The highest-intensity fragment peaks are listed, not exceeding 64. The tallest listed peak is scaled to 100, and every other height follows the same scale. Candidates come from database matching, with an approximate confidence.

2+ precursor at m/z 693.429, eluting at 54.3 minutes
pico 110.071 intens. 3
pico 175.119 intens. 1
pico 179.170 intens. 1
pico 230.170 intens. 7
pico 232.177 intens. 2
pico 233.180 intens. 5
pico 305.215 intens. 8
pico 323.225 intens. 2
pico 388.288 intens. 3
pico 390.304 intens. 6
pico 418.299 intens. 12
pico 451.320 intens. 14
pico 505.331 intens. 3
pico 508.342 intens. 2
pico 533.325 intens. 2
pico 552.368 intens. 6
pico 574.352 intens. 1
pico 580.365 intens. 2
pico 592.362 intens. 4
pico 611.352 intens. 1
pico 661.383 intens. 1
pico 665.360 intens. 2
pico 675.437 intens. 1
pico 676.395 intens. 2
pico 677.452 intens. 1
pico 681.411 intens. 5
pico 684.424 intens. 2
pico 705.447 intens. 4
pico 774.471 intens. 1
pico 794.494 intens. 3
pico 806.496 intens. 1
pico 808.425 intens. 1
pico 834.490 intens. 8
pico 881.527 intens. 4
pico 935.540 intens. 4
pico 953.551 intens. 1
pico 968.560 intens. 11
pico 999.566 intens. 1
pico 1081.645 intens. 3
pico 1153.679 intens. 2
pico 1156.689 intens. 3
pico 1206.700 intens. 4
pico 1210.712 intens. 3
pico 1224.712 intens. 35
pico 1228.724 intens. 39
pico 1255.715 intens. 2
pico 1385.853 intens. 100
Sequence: (+304.21)-ISSLETK(+304.21) - near certain
Intensity explained: 59%
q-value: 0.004
Neutral mass: 1384.843 Da
Order taken from the database: none
Annotated peaks: 451.320 [y1]; 552.368 [y2]; 681.411 [y3]; 794.494 [y4]; 881.527 [y5]; 968.560 [y6]; 418.299 [b1]; 505.331 [b2]; 592.362 [b3]; 705.447 [b4]; 834.490 [b5]; 935.540 [b6]; 574.352 [b3-H2O]; 390.304 [a1]; 677.452 [a4]; 806.496 [a5]; 684.424 [parent-H2O++]; 1385.853 [parent]; 305.215 [whole tag]

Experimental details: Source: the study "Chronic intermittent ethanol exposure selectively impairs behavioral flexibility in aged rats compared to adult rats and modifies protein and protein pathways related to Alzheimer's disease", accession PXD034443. organism=Rattus norvegicus. Conditions of this sample: material: hippocampus; time: aged (70 weeks old at start); tmt mix: ethanol gavage and water gavage rats; fraction: 7. Proteolysis was carried out with trypsin. The peptides were measured on Q Exactive HF.